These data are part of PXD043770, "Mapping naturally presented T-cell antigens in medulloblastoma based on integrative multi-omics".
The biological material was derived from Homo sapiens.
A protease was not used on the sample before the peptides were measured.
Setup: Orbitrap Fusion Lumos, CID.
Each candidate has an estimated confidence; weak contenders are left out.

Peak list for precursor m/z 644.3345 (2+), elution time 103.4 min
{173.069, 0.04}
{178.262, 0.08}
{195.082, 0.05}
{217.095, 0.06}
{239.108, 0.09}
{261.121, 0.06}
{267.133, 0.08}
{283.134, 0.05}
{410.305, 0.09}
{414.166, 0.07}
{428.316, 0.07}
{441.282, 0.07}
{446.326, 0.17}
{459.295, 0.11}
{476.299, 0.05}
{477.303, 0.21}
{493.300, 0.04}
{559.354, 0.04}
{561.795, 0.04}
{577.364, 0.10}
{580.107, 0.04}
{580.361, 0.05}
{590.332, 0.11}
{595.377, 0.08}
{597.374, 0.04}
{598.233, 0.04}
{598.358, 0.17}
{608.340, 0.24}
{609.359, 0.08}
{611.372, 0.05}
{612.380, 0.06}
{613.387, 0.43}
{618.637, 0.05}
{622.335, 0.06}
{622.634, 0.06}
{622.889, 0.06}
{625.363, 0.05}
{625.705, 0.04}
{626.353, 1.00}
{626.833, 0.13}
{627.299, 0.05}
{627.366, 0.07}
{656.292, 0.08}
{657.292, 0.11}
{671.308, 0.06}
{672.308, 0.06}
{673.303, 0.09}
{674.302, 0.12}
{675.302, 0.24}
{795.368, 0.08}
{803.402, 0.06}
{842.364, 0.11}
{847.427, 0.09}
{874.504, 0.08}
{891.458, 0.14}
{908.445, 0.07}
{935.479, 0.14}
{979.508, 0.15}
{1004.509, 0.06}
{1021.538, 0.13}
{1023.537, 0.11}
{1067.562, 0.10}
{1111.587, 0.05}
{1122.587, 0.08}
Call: SYYGPLNLLTF
Certainty: 90%
PTMs: none
Elemental formula: C63H90N12O17
Theoretical neutral mass: 1286.6547 Da
Error: -0.2 ppm
Bonds covered: 5 of 10
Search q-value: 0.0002
Precursor neutral mass: 1286.654 Da
Residues the ladder does not order: S1-Y3, G4-N7
Identified fragments: [(267.133, "y2"), (493.300, "y4"), (874.504, "y8"), (414.166, "b3"), (795.368, "b7"), (908.445, "b8"), (1021.538, "b9"), (1122.587, "b10"), (1004.509, "b9-17")]